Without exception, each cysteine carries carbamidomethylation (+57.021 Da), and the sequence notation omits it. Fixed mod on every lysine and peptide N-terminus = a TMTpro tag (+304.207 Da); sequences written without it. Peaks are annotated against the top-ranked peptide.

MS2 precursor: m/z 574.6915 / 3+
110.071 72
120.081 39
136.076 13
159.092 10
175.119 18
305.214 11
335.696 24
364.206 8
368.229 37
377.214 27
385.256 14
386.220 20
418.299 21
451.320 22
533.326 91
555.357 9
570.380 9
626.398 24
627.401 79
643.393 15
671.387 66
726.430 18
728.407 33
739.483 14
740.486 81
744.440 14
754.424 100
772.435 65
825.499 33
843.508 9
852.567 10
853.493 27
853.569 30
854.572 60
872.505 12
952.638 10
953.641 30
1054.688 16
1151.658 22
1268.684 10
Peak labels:
- H immonium, 110.071
- y1, 175.119
- whole tag, 305.214
- b3^2, 335.696
- y3-NH3, 368.229
- b4-H2O^2, 377.214
- y3, 385.256
- b4^2, 386.220
- b1, 418.299
- b2, 533.326
- y6, 626.398
- y7, 739.483
- y8, 852.567
Match: IDHTVLLGALPLR, very strong
PTMs: only the fixed ones; Elemental formula: C73[13C]7H137N19[15N]2O20; Precursor mass error: +0.1 ppm; Matched intensity: 31%; Neutral mass: 1721.053 Da; Stretches of unproven order: G8-L10, P11-L12

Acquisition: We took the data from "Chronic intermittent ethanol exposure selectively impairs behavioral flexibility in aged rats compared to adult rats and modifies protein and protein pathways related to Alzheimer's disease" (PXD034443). Derived from Rattus norvegicus. Proteins were proteolysed with trypsin. The data come from Q Exactive HF.